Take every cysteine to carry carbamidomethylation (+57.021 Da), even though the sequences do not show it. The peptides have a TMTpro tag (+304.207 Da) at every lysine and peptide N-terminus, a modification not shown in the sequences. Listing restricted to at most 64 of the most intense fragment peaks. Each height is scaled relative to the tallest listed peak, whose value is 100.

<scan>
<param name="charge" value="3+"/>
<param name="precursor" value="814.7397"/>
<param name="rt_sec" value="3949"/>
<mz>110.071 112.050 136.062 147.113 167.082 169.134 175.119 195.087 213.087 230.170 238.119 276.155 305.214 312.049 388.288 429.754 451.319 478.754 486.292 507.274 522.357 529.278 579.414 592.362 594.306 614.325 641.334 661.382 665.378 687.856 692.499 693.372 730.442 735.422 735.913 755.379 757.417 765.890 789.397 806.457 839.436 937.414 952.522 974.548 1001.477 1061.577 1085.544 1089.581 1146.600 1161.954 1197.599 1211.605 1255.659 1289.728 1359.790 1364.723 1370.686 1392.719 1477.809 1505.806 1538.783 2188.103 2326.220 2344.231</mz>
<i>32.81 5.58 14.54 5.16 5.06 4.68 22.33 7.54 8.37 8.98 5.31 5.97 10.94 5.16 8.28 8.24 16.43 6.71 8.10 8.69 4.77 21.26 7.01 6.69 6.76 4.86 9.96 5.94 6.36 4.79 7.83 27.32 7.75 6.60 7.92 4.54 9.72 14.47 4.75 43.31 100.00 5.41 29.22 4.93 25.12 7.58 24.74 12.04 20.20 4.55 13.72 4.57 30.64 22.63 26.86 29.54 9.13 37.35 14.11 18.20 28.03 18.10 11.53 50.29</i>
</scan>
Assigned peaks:
ion	m/z
y1 +R	175.119
y8	937.414
b2 +SD	507.274
b3 +S	594.306
b4 +V	693.372
b5 +L	806.457
b7 +PA	974.548
b8 +S	1061.577
b10 +HG	1255.659
b11 +H	1392.719
b12 +L	1505.806
y6-H3PO4	614.325
y8-H3PO4	839.436
y9-H3PO4	952.522
y10-H3PO4	1089.581
y11-H3PO4	1146.600
y13-H3PO4	1370.686
y15-H3PO4	1538.783
b11-H2O 2+	687.856
a4	665.378
a11	1364.723
a12	1477.809
int HG	195.087
imm(H)	110.071
intact tag	305.214
Putative peptide: SDSVLPASHGHLPQAGS(ph)LER (prob. 0.99)
Formula: C95[13C]7H166N29[15N]2O36P | Monoisotopic mass: 2441.2025 Da | Explained intensity: 54% | Bond coverage: 10 of 19 | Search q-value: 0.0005 | Source protein: Misshapen-like kinase 1 (Mink1, F1LP90) | Species: Rattus norvegicus | Stretches of unproven order: S1-D2, P6-A7, H9-G10, P13-E19

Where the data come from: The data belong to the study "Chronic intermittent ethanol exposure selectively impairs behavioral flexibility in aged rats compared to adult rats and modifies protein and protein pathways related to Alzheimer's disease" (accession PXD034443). Sample species: Rattus norvegicus. The sample: material: hippocampus; time: young adult (8 weeks old at start); extract: phosphopeptide enrichment; tmt mix: ethanol gavage and water gavage rats; fraction: 3. Enzyme used for proteolysis: trypsin. MS/MS acquired on Q Exactive HF.